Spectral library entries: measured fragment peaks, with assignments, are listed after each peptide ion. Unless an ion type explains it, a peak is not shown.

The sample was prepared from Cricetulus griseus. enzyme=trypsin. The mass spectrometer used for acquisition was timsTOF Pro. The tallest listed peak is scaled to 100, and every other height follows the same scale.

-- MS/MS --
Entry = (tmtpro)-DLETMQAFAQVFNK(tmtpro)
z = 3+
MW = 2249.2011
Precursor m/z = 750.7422
mass	Int.	Annotation
120.080	81	immonium F
305.211	5	intact tag
361.155	7	int(TMQ)
420.236	16	b1
451.316	11	y1
533.323	12	b2
565.361	26	y2
634.372	8	a3
662.363	47	b3
695.402	6	y3-NH3
712.429	64	y3
745.399	19	b4-H2O
763.414	100	b4
811.495	23	y4
866.453	8	a5
876.442	10	b5-H2O
894.456	42	b5
922.529	6	y5-NH3
939.560	11	y5
1022.510	23	b6
1093.553	52	b7
1311.649	4	b9
Reliability: 0.99

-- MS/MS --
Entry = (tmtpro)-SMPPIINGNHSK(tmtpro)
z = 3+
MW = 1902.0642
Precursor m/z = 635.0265
mass	Int.	Annotation
104.053	10	immonium M
110.073	75	immonium H
392.244	22	b1
451.326	11	y1
495.288	7	a2
505.275	10	b2-H2O
523.283	100	b2
538.353	19	y2
620.340	5	b3
675.411	12	y3
830.478	15	b5
960.523	5	y6
1073.605	5	y7
1228.658	4	b9
Reliability: 0.99

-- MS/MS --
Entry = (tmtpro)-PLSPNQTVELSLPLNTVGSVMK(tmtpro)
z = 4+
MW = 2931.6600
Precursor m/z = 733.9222
mass	Int.	Annotation
340.162	7	int(PNQ)
426.232	8	int(PLNT)
451.318	33	y1
515.350	27	b2
582.357	65	y2
584.371	18	b3-H2O
602.382	100	b3
681.427	13	y3
768.462	11	y4
785.483	7	a5
813.481	21	b5
825.479	57	y5
923.520	7	b6-H2O
924.547	6	y6
941.536	11	b6
1024.573	44	b7-H2O
1042.582	22	b7
1270.694	6	b9
1365.768	6	b10-H2O
Reliability: 0.99